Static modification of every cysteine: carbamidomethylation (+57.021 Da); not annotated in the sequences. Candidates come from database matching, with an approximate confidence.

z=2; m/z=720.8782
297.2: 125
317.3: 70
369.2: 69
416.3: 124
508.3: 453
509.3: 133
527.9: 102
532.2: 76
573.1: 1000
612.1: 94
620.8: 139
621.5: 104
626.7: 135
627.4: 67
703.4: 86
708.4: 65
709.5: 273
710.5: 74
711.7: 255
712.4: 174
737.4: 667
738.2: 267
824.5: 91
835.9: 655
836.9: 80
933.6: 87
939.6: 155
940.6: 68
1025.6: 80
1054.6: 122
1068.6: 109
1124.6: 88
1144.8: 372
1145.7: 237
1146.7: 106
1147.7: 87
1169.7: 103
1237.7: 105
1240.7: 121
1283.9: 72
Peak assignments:
ion	m/z
y3	317.3
y4	416.3
y12-H2O^2+	612.1
y7	709.5
y7 iso1	710.5
parent-H2O^2+	711.7
y8	824.5
y9	939.6
y9 iso1	940.6
b10	1025.6
y10	1068.6
b11	1124.6
y11	1169.7
b12	1237.7
y12	1240.7
Proposed sequence: TVATEDDPPVVLGK
Estimated probability: 0.99
Mods: none
Calculated mass: 1439.7508 Da
Precursor error: -6.2 ppm
Intensity explained: 25%
Bond coverage: 9 of 13
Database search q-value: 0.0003
Source protein: Snurportin-1 (CHLRE_16g666000v5, A0A2K3CTV5)
Order taken from the database: T1-V2, P8-V10, G13-K14

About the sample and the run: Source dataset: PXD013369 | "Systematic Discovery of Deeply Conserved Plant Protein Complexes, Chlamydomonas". Sample organism: Chlamydomonas reinhardtii. Native lysis (liquid N2 grinding, freeze-thaw, NP40 buffer, sonication) or CelLytic PN nuclear extraction; SEC (BioSep-SEC-s4000) or mixed-bed ion exchange (PolyWAX-PolyWAX-PolyCAT); trypsin digestion (SP3 or in solution); C18 desalting; 75 min topspeed CID LC-MS/MS on Orbitrap Fusion or Fusion Lumos. Enzyme used for proteolysis: trypsin. Fragments were measured at unit resolution, so match them within 0.5 m/z.